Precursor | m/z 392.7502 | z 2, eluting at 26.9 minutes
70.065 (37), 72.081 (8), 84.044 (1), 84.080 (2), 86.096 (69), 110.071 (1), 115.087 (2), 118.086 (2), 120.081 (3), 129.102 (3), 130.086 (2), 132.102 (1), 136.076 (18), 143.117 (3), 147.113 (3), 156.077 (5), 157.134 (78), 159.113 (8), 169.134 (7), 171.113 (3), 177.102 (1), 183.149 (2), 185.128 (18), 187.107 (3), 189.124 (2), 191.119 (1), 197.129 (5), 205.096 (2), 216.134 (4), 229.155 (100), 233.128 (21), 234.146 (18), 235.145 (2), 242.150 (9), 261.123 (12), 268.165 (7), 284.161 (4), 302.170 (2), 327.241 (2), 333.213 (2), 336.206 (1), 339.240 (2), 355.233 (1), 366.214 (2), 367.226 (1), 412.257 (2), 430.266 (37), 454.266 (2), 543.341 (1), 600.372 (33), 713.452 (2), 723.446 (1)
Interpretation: ALGLPVSK, 0.99
Precursor error: +0.5 ppm
Intensity explained: 66%
Bond coverage: 7 of 7
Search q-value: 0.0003
Order not fixed by the main ion series: none
Fragment matches: immonium P = 70.065, immonium V = 72.081, immonium K-NH3 = 84.080, immonium L/I = 86.096, y1-H2O = 129.102, y1-NH3 = 130.086, internal LG-CO = 143.117, y1 = 147.113, a2 = 157.134, internal VS-CO = 159.113, internal PV-CO = 169.134, internal LG = 171.113, b2 = 185.128, internal VS = 187.107, internal PV = 197.129, y2-H2O = 216.134, y2 = 234.146, b3 = 242.150, internal GLP = 268.165, internal PVS = 284.161, a4 = 327.241, y3 = 333.213, b4 = 355.233, y4-H2O = 412.257, y4 = 430.266, y6 = 600.372, y7 = 713.452

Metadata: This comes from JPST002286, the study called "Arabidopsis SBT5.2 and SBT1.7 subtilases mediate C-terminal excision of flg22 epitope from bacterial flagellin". Enzyme used for proteolysis: trypsin. Fragment spectra were generated by HCD and measured on Q Exactive.